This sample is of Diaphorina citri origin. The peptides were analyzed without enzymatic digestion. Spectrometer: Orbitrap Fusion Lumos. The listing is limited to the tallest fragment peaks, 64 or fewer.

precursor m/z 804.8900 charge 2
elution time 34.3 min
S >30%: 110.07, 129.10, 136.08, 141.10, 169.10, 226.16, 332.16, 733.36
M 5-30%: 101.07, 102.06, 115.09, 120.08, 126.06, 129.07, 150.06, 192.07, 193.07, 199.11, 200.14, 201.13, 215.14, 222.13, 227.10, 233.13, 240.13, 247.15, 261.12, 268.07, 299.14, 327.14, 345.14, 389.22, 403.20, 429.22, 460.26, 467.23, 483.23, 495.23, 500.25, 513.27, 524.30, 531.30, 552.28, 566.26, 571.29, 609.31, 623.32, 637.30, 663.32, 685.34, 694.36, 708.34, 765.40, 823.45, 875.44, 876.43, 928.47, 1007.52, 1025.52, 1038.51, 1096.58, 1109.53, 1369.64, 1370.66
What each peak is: 136.08 (immonium Y), 169.10 (b2), 733.36 (y5), 141.10 (a2), 332.16 (internal-APY), 240.13 (b3), 637.30 (internal-PYAYAA), 345.14 (y2), 876.43 (b9), 500.25 (b5), 552.28 (internal-PKYY), 389.22 (internal-PKY), 566.26 (internal-PYAYA), 403.20 (internal-APYA), 1369.64 (y11), 429.22 (internal-PAPY), 222.13 (b3-H2O), 875.44 (y7), 685.34 (y11(2+)), 1109.53 (y9), 327.14 (y2-H2O), 1038.51 (y8), 460.26 (internal-APKY), 571.29 (b6)
Assignment: APAPYAYAAPKYYY, 99%
PTMs: none
Calculated mass: 1607.7660 Da
Precursor error: -0.4 ppm
Intensity explained: 48%
Bond coverage: 7 of 13
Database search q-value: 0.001